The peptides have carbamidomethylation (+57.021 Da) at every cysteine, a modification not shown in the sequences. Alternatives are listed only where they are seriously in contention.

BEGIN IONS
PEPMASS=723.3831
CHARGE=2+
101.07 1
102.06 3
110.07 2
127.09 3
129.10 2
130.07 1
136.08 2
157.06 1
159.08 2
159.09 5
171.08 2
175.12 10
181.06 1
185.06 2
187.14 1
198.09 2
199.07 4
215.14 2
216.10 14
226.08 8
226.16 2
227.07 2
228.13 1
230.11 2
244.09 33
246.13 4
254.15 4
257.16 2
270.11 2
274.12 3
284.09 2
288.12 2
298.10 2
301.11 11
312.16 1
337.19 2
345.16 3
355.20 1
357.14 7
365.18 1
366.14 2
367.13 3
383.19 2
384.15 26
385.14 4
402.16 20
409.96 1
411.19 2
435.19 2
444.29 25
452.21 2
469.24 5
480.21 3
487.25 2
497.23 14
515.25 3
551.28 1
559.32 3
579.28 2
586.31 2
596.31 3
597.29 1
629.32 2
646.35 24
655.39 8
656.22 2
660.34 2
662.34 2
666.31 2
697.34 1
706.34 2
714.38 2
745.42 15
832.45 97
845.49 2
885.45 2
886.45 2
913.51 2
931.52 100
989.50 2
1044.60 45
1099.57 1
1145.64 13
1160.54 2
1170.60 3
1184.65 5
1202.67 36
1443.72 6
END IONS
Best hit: NEGTIVSVSDGIVR
Match probability: 0.99
Lower-ranked matches: none in contention
Elemental formula: C60H104N18O23 | Error: -0.4 ppm | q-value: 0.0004 | Source protein: ATP synthase subunit alpha (atpA, Q9HT18) | Protein's organism: Pseudomonas aeruginosa | Neutral mass: 1444.752 Da
Peak identities:
ion	m/z
Imm-E	102.06
internal GT	159.08
y1+	175.12
internal TI-CO	187.14
internal TI	215.14
a2+	216.10
b2-H2O+	226.08
b2-NH3+	227.07
b2+	244.09
y2-NH3+	257.16
internal EGT-H2O	270.11
b3-NH3+	284.09
internal EGT	288.12
b3+	301.11
b4-H2O+	384.15
b4+	402.16
y4+	444.29
a5+	487.25
b5-H2O+	497.23
b5+	515.25
y5+	559.32
b6-H2O+	596.31
b6-NH3+	597.29
y6-NH3+	629.32
y6+	646.35
p-H2O++	714.38
y7+	745.42
y8+	832.45
y9-H2O+	913.51
y9+	931.52
y10+	1044.60
y11+	1145.64
y12+	1202.67

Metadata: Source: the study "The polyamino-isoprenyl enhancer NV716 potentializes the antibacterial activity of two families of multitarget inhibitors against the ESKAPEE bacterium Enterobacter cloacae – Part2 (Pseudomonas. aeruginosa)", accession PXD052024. The sample derives from Pseudomonas aeruginosa BWHPSA046. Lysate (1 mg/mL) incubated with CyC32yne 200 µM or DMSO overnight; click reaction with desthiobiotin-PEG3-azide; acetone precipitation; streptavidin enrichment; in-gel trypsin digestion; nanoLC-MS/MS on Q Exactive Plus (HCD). Sample conditions: strain: PAO1; material: total cell lysate; extract: streptavidin enrichment of desthiobiotin-clicked proteins. Cleavage enzyme: trypsin. Analysis was carried out on Q Exactive Plus. Peaks come from MaxQuant's processed lists, in which most multiply charged fragments are given as 1+.